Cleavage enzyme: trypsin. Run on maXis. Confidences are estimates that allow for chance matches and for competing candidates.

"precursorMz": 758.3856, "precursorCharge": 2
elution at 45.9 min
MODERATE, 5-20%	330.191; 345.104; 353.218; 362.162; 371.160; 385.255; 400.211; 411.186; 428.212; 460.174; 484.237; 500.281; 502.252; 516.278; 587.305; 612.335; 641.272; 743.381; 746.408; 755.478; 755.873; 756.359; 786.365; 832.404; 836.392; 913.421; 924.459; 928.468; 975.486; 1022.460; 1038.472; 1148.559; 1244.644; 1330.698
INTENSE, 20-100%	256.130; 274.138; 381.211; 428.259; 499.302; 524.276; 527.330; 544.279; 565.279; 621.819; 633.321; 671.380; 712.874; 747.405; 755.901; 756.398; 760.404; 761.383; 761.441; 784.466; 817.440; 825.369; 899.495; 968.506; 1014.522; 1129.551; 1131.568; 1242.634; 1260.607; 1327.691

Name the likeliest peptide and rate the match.
SSVLDN[Deamidated]DIGSVGPVR
Estimated probability: 99%
Next best: none in contention

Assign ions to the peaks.
428.259 y4
527.330 y5
671.380 y7
784.466 y8
899.495 y9
1014.522 y10
1129.551 y11
565.279 y11 2+
1242.634 y12
621.819 y12 2+
274.138 b3
502.252 b5
256.130 b3-H2O
484.237 b5-H2O
353.218 VGPV internal

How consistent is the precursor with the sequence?
Using the theoretical m/z of 758.3861, one obtains an error of -0.7 ppm.

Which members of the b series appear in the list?
b3 and b5.

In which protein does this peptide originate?
Nuclear pore complex protein NUP1 (NUP1, Q9CAF4), residues 351 to 365; the same sequence is also encoded elsewhere (other genes: 2).

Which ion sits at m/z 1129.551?
The peak at m/z 1129.551 is assigned to y11, which represents the last 11 residues (DNDIGSVGPVR), charge 1+.